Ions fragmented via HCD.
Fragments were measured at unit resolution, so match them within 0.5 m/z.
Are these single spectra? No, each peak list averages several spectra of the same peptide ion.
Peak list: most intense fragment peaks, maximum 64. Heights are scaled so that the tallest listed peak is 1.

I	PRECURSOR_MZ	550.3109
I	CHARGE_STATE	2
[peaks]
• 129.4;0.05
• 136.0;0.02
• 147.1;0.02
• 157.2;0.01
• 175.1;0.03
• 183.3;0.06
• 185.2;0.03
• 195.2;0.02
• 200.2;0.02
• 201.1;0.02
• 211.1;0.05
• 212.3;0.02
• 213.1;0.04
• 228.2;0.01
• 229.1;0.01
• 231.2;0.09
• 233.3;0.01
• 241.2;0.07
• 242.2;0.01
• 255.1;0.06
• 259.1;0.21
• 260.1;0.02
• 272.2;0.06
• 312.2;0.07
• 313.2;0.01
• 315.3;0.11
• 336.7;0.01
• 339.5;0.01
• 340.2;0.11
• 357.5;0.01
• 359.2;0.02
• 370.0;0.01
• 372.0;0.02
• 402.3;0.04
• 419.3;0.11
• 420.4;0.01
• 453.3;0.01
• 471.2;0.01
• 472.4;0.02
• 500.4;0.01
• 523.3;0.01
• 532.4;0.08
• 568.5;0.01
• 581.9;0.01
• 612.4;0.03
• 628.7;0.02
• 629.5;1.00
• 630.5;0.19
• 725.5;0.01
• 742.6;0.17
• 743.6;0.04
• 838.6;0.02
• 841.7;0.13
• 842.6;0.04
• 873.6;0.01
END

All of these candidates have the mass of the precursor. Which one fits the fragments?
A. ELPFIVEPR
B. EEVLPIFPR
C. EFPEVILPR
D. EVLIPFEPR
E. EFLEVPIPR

B

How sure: very high, 99%
Peak labels: 629.5 -> y5, 259.1 -> b2, 630.5 -> y5 isotope, 742.6 -> y6, 841.7 -> y7, 340.2 -> b3-H2O, 315.3 -> y5++, 419.3 -> y3, 231.2 -> a2, 532.4 -> y4, 241.2 -> b2-H2O, 272.2 -> y2, 255.1 -> y2-NH3, 842.6 -> y7 isotope, 743.6 -> y6 isotope, 402.3 -> y3-NH3, 175.1 -> y1, 612.4 -> y5-NH3, 420.4 -> y3 isotope